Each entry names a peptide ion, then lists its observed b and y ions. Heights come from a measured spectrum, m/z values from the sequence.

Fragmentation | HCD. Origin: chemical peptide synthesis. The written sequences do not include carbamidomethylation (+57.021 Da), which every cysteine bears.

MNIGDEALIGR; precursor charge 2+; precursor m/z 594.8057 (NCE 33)
175.119 81 y1
232.140 118 y2
246.091 581 b2
345.224 90 y3
359.175 37 b3
458.309 72 y4
529.346 156 y5
658.388 232 y6
773.415 177 y7
830.437 999 y8
943.521 445 y9
1057.564 94 y10

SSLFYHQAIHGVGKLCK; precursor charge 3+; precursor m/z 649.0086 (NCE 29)
147.113 957 y1
175.071 211 b2
288.155 296 b3
307.143 947 y2
420.228 206 y3
435.224 182 b4
449.750 266 y8++
592.796 275 b10++
598.287 113 b5
605.344 206 y5
674.369 999 y12++
735.346 167 b6
755.901 792 y13++
761.434 413 y7
819.941 161 b15++
829.435 738 y14++
863.405 139 b7
885.977 299 y15++
898.493 305 y8
934.442 175 b8

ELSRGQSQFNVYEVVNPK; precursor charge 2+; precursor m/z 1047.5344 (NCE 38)
147.113 249 y1
244.166 999 y2
358.208 226 y3
457.277 92 y4
486.267 37 b4
517.257 41 b9++
574.278 233 b10++
623.812 324 b11++
671.347 80 b6
758.379 34 b7
886.438 143 b8
1033.506 126 b9
1147.549 195 b10
1246.617 206 b11
1409.681 86 b12
1538.723 163 b13
1637.792 30 b14

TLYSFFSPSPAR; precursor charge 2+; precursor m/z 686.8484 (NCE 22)
175.119 33 y1
215.139 766 b2
246.156 5 y2
343.209 97 y3
378.202 318 b3
430.241 42 y4
454.735 41 y8++
465.234 176 b4
498.251 9 y9++
527.294 859 y5
579.783 658 y10++
612.303 136 b5
614.326 904 y6
636.325 32 y11++
759.371 157 b6
761.394 999 y7
846.403 112 b7
908.462 357 y8
943.456 6 b8
995.495 619 y9
1030.488 22 b9
1158.558 612 y10
1198.578 8 b11
1271.642 3 y11